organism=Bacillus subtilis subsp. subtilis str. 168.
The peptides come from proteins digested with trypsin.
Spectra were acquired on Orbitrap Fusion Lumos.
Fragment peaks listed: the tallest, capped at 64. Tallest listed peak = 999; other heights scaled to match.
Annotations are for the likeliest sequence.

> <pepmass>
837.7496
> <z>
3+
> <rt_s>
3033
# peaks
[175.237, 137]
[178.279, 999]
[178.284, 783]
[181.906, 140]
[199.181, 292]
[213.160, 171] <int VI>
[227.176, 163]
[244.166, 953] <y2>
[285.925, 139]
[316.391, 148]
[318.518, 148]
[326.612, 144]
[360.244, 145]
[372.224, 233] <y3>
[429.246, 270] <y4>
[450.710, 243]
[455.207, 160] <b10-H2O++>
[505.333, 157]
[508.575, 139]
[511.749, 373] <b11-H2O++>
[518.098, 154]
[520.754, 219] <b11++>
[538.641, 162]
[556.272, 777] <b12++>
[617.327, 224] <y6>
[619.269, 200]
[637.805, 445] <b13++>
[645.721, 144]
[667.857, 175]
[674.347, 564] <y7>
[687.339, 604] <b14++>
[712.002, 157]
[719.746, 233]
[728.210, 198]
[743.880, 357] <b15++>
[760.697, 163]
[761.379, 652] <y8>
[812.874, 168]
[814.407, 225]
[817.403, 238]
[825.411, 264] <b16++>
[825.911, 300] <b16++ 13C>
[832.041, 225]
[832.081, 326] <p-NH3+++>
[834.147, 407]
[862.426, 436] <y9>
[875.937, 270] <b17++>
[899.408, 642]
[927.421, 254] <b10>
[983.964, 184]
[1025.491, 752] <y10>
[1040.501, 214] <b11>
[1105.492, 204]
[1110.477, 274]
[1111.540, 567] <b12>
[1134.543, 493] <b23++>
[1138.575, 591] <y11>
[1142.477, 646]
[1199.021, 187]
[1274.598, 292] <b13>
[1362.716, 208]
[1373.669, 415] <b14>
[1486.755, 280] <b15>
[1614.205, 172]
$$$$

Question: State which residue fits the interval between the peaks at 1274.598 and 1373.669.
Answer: Gap of 99.071 observed, consistent with residue mass 99.068 for valine (V).

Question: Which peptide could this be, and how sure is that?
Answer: HVSASVSDGSLAYVIYTSGSTGQPK
Confidence: 99%
Not ruled out: -